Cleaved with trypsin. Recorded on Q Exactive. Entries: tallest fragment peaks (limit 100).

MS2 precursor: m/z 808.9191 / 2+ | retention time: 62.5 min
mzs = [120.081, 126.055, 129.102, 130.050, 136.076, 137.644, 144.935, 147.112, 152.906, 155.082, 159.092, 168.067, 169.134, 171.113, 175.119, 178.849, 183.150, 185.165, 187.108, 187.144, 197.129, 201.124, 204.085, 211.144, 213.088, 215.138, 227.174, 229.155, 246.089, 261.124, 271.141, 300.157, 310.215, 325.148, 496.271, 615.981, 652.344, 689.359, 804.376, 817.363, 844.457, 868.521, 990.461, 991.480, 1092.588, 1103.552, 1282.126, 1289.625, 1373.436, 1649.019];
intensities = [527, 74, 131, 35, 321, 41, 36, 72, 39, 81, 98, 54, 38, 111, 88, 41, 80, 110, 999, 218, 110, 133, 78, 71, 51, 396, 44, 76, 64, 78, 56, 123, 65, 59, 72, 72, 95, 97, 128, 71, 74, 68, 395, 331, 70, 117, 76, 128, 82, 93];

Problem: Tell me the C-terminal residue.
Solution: R = arginine.

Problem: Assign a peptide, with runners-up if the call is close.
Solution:
#1 LTLGELWDLTEGNR [99%]

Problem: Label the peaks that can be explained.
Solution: 175.119 is y1, 689.359 is y6, 804.376 is y7, 990.461 is y8, 1103.552 is y9, 1289.625 is y11, 215.138 is b2, 197.129 is b2-H2O, 310.215 is b3-H2O, 496.271 is b5-H2O, 187.144 is a2, 300.157 is int LGE, 159.092 is imm W

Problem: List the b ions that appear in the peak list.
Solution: b2.

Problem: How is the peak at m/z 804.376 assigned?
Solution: m/z 804.376, ion y7, the last 7 residues (DLTEGNR), charge 1+.

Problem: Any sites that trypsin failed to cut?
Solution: Missed sites: 0.

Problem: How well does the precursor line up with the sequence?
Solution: m/z calculated: 808.9176. Resulting error: +1.9 ppm.